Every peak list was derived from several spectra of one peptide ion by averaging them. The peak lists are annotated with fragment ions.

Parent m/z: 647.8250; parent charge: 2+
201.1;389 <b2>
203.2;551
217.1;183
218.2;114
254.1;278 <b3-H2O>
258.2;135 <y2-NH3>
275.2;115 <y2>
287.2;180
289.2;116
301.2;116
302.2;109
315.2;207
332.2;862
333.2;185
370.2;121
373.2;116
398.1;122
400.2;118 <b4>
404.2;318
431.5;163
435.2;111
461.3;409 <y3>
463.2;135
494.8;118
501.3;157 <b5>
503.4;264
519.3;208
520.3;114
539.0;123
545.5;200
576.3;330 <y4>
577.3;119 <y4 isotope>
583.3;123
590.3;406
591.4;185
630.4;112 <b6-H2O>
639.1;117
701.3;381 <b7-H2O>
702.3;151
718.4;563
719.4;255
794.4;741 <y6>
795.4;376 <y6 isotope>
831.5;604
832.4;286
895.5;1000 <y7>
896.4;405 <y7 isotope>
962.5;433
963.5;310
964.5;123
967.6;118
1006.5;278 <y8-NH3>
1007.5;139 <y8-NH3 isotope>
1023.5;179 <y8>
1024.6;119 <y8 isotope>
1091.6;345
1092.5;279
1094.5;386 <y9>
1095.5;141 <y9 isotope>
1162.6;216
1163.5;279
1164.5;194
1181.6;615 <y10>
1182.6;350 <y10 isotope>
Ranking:
  ISAQTFADWQK 99%
Chemical formula: C59H87N15O18
Share of listed intensity explained: 43%
Bonds covered: 8 of 10
Protein match: Protease 3 (ptrA, P05458)
Position in protein: 481-491
Taxon: Escherichia coli

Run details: Material from Escherichia coli was analysed. Ions fragmented via HCD. The fragment scans are low resolution (about ±0.5 m/z).